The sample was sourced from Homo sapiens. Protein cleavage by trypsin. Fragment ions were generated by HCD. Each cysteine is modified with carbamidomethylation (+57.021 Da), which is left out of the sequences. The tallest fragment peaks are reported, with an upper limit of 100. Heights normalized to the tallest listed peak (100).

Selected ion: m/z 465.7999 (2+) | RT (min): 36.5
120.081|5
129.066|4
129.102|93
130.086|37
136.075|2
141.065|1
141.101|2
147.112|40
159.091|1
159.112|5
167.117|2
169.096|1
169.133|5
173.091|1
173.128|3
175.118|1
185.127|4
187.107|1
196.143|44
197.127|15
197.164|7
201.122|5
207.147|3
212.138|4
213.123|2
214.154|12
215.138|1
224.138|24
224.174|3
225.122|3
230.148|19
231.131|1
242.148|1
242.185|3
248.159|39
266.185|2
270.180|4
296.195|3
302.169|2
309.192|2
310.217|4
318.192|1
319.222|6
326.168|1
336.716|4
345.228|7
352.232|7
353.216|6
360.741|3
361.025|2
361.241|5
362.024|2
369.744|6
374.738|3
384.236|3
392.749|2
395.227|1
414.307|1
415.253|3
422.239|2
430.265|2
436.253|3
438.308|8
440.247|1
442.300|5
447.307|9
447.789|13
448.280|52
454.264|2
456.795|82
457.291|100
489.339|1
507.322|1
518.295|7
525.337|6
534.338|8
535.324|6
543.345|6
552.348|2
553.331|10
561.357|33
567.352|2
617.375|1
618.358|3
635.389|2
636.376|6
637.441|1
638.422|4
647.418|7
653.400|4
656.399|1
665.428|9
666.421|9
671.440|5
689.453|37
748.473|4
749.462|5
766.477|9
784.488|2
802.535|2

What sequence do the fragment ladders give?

The neutral mass calculated from the precursor m/z 465.7999 and charge 2+ is 929.585 Da.

From the C-terminus, the y series, with water plus one proton (19.018) as its origin:
y1 147.112: +128.094 = K
y2 248.159: +101.047 = T
y3 361.241: +113.082 = L/I
y5 561.357: +200.116 = perhaps L/I + S, or T + V (order unknown)
y6 689.453: +128.096 = K
y7 802.535: +113.082 = L/I
From: last y ion; to: whole peptide (MH+); difference: 128.06 = Q

Stepping through the b ions from the N-terminus, beginning from a proton (1.007):
b2 242.148: +241.141 = perhaps L/I + Q (order unknown)
b(n) 784.488: +542.340 = a gap, not read here
End of the b ladder to MH+ - H2O: 128.09 = K

These steps get as far as QLK{200.116}LTK, leaving the gaps open. Read L as L or I.

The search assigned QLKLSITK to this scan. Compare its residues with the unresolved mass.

Gap 200.116 -> LS (200.116)
Whole peptide: calculated 929.591 Da, measured 929.585.

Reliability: 0.99
Marked peaks: 129.102 [y1-18], 130.086 [y1-17], 147.112 [y1], 173.128 [int LS-28], 197.127 [int IT-18], 201.122 [int LS], 214.154 [a2], 215.138 [int IT], 224.138 [b2-18], 225.122 [b2-17], 230.148 [y2-18], 231.131 [y2-17], 242.148 [b2], 242.185 [int LK], 248.159 [y2], 302.169 [int SIT], 336.716 [y6-17^2+], 345.228 [y6^2+], 352.232 [b3-18], 353.216 [b3-17], 361.241 [y3], 384.236 [b7-17^2+], 392.749 [b7^2+], 415.253 [int LSIT], 430.265 [y4-18], 442.300 [int LKLS], 456.795 [prec-18^2+], 457.291 [prec-17^2+], 543.345 [y5-18], 552.348 [b5-18], 553.331 [b5-17], 561.357 [y5], 665.428 [b6-18], 666.421 [b6-17], 671.440 [y6-18], 689.453 [y6], 766.477 [b7-18], 784.488 [b7], 802.535 [y7]